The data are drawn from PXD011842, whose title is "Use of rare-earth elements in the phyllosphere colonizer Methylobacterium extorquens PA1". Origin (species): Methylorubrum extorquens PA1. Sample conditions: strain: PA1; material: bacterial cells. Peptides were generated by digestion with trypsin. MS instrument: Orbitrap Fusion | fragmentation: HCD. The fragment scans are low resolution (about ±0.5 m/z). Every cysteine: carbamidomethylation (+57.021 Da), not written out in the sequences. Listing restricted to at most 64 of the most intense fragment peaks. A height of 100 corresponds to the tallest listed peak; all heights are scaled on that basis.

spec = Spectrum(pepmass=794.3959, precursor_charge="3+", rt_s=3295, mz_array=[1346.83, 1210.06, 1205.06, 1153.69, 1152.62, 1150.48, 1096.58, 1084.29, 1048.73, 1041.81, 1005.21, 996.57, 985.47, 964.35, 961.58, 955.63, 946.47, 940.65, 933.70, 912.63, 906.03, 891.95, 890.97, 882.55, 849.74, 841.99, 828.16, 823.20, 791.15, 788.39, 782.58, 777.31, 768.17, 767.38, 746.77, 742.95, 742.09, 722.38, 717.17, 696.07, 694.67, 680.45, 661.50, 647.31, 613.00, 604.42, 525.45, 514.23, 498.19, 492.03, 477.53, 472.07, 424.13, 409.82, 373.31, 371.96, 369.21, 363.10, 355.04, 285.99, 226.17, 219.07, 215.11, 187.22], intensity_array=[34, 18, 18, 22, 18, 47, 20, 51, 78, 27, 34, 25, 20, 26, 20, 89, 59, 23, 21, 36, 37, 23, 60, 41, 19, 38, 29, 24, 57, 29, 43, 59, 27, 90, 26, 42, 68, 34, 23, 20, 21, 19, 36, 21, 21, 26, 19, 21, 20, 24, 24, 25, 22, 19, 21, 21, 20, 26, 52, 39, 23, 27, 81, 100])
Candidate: DVASVEVTPHHLTIDGTEAYAR (0.99)
Modifications: none
Chemical formula: C103H161N29O36
Backbone bonds with an ion: 11 of 21
Order not fixed by the main ion series: D1-V2, V7-T8, P9-H10, H11-L12, G16-R22
Assigned peaks: 767.38 = y7; 882.55 = y8; 498.19 = y9²⁺; 1096.58 = y10; 1346.83 = y12; 791.15 = y14²⁺; 890.97 = y16²⁺; 955.63 = y17²⁺; 1005.21 = y18²⁺; 1048.73 = y19²⁺; 1084.29 = y20²⁺; 215.11 = b2; 285.99 = b3; 373.31 = b4; 472.07 = b5; 187.22 = a2 or b4²⁺; 788.39 = parent-H2O³⁺